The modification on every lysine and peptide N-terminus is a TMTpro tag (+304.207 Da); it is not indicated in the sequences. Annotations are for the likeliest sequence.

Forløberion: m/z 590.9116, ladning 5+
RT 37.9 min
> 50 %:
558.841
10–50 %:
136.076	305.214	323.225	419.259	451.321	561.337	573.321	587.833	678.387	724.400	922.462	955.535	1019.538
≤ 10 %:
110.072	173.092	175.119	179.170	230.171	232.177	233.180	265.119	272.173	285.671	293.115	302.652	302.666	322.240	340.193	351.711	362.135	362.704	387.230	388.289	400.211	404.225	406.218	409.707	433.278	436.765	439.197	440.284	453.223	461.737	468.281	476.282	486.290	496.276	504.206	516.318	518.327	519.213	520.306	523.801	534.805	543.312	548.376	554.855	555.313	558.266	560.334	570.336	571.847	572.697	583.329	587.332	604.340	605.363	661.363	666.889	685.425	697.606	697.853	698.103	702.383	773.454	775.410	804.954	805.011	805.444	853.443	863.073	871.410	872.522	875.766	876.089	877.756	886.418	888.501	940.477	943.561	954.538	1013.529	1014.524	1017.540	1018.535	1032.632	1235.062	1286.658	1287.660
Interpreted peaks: -
Best hit: no peptide assigned
Measured neutral mass: 2949.522 Da

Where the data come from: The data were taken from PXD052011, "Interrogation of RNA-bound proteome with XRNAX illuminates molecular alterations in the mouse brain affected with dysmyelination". The biological material was derived from Mus musculus. The study used XRNAX RNA-protein interactome capture after UV crosslinking of mouse brain homogenates to profile RNA-bound proteins in dysmyelinated (shiverer) brain compared with wild type, alongside whole brain proteomics. Homogenization by cryo-pulverization or Dounce homogenization was also compared. Samples were TMT-multiplexed, so each run holds several conditions. Sample details: material: whole brain. Protein cleavage by trypsin. Instrument: Q Exactive HF-X, HCD.